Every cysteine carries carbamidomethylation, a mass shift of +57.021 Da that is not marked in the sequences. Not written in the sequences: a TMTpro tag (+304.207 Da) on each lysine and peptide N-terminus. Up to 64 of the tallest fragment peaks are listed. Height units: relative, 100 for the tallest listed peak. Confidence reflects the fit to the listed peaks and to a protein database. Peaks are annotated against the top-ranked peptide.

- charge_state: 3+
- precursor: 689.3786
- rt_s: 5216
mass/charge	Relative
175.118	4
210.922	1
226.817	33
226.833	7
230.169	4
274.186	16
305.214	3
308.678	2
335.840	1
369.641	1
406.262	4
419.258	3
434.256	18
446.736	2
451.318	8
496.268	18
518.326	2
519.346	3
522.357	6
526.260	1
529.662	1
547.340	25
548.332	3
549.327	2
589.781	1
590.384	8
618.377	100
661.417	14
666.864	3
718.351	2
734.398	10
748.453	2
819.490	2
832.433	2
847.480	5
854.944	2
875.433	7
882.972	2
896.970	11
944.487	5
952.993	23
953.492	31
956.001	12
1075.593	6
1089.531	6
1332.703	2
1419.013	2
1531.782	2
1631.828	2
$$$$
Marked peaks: 175.12 = y1, 274.19 = y2, 308.68 = y5(2+), 446.74 = y7(2+), 496.27 = y8(2+), 666.86 = y11(2+), 419.26 = b1, 518.33 = b2, 734.40 = b4, 847.48 = b5, 1075.59 = b7, 896.97 = b13(2+), 875.43 = y7-17, 1089.53 = y9-17, 1531.78 = y13-17, 819.49 = a5, 305.21 = cleaved tag
Peptide matches:
1. NVSELLDVFERGEVR, probability 0.99
Modifications: only the fixed ones
Formula: C84[13C]7H149N23[15N]2O29
Monoisotopic mass: 2065.1129 Da
Error: +0.5 ppm
Matched intensity: 24%
Bonds covered: 9 of 14
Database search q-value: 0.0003
Observed mass: 2065.114 Da

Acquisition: Proteolytic enzyme: trypsin. The experiment used Orbitrap Fusion Lumos as its mass spectrometer.